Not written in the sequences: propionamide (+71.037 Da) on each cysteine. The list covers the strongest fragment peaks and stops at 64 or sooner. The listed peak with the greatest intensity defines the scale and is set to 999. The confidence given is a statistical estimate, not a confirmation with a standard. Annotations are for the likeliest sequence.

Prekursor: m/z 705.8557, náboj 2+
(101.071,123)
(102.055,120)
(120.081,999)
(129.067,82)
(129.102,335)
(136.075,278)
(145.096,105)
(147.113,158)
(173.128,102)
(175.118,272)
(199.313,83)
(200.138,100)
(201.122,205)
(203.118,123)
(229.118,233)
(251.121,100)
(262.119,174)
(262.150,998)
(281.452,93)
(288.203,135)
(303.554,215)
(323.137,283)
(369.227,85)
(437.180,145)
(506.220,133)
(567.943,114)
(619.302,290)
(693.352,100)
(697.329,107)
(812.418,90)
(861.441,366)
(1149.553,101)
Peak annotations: y1 at 175.118, y2 at 262.150, y4 at 506.220, y5 at 619.302, y7 at 861.441, b2 at 323.137, b3 at 437.180, b9 at 1149.553, internal FN at 262.119, E immonium at 102.055, F immonium at 120.081
Putative peptide: [Formyl]-FFNLNKLEDSR (prob. 85%)
Mods: formylation on the N-terminus
Error: +2.1 ppm
Bond coverage: 7 of 10
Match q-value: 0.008
Source protein: Cytoplasmic aconitate hydratase (ACO1, Q0VCU1)
Location: 21-31
Neutral mass: 1409.697 Da
Order taken from the database: F1-F2, N5-K6, E8-D9

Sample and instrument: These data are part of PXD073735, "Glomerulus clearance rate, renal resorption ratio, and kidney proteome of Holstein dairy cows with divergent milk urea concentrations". Sample source (organism): Bos taurus. Conditions of this sample: strain: German Holstein; material: kidney cortex and medulla; medium: total mixed ration, 15% crude protein. The proteins underwent trypsin digestion. Tandem mass spectra were obtained on Q Exactive HF.